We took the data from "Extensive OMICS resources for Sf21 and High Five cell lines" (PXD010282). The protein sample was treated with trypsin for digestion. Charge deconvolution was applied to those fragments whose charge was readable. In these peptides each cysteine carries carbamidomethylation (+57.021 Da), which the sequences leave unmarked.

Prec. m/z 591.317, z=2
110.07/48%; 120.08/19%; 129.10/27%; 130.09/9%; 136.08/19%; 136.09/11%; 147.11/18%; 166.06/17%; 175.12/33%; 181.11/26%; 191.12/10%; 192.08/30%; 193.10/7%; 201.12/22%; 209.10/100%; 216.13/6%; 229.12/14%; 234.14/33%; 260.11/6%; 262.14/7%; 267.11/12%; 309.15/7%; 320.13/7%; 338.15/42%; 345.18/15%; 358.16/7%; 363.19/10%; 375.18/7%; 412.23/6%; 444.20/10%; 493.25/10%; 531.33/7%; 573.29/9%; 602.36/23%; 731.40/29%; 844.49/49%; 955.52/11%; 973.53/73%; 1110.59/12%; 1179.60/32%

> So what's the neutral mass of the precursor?
Neutral mass: 1180.619 Da; formula: (m/z − 1.00728) × 2.

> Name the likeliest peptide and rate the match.
AHELEATLAAR
Match confidence: 99%

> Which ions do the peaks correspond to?
  110.07 imm H
  175.12 y1
  181.11 a2
  209.10 b2
  267.11 int. HE
  320.13 b3-H2O
  338.15 b3
  531.33 y5
  602.36 y6
  731.40 y7
  844.49 y8
  955.52 y9-H2O
  973.53 y9
  1110.59 y10

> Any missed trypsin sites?
No.

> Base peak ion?
The ion b2 gives the peak at m/z 209.10; it corresponds to the first 2 residues (AH), charge 1+.

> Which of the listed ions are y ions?
y1, y5, y6, y7, y8, y9 and y10.

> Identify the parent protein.
LOW QUALITY PROTEIN: hamartin (LOC118270904, A0A9R0DRW6, Spodoptera frugiperda), residues 778 to 788.